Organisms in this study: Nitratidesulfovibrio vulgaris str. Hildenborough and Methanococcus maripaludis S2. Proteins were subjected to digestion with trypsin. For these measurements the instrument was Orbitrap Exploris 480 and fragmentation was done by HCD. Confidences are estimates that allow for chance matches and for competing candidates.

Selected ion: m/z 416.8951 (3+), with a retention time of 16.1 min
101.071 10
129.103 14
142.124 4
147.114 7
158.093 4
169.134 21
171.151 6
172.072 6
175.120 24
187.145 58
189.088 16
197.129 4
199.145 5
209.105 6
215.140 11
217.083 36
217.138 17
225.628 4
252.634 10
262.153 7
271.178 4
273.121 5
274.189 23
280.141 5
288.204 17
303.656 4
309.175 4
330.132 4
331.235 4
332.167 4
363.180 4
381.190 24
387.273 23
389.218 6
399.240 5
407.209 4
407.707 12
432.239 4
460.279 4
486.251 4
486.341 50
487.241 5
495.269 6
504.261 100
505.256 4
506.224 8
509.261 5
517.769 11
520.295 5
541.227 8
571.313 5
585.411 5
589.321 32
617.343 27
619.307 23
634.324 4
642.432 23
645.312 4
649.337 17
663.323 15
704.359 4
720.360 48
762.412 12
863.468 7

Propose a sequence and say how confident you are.
TIGNTLENMKK, probability 99%

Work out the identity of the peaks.
129.10 → y1-H2O
147.11 → y1
187.15 → a2
197.13 → b2-H2O
215.14 → b2
432.24 → y7 2+
509.26 → y9-NH3 2+
517.77 → y9 2+
520.30 → y4
649.34 → y5
863.47 → y7
Further peaks fit a co-eluting peptide: AHATPQGVVVLR (3+), giving y1 175.12, b2 209.11, b3 280.14, y2 288.20, b4 381.19, y3 387.27, y4 486.34, y5 585.41, y6 642.43, b7 663.32